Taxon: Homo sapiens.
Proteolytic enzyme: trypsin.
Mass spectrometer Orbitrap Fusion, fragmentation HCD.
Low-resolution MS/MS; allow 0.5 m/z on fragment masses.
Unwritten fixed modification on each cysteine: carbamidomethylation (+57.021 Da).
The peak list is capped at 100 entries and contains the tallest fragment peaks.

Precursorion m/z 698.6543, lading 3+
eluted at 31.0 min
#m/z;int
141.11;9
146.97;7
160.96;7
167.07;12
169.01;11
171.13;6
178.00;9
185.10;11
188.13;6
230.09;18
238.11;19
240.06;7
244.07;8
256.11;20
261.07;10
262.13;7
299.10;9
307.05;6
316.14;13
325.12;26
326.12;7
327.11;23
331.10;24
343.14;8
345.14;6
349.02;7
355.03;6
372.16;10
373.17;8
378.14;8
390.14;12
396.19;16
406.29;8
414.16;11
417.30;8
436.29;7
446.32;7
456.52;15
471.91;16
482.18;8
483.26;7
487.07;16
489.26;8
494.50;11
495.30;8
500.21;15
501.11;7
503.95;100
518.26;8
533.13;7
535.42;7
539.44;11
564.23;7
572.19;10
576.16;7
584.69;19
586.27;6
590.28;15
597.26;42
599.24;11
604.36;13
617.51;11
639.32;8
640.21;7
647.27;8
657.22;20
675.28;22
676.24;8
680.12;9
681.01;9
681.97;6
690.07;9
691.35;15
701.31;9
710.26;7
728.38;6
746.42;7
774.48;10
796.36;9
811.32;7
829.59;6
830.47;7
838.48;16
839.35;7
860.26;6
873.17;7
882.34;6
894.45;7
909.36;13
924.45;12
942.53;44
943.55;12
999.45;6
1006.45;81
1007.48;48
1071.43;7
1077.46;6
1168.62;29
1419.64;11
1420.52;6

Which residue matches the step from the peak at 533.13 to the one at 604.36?
The step is 71.23; alanine (A) has residue mass 71.04 and matches it.

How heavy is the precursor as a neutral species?
(m/z − 1.00728) × 3 = 2092.941 Da.

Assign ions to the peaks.
146.97 (y1); 171.13 (b2-H2O); 261.07 (y2); 331.10 (b3-H2O); 349.02 (b3); 372.16 (y3-H2O); 390.14 (y3); 489.26 (y4); 500.21 (b11-H2O++); 503.95 (y9++); 533.13 (b5); 539.44 (y10++); 586.27 (b6-H2O); 590.28 (y5); 604.36 (b6); 647.27 (a7); 657.22 (b7-H2O); 675.28 (b7); 676.24 (b7 isotope); 691.35 (y6); 701.31 (y14-H2O++); 710.26 (y14++); 838.48 (y7); 839.35 (y7 isotope); 909.36 (y8); 999.45 (b11-H2O); 1006.45 (y9); 1007.48 (y9 isotope); 1077.46 (y10); 1419.64 (y14); 1420.52 (y14 isotope)

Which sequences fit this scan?
STCPSAAPSASAPAM[Oxidation]TTVENK (firm, 99%)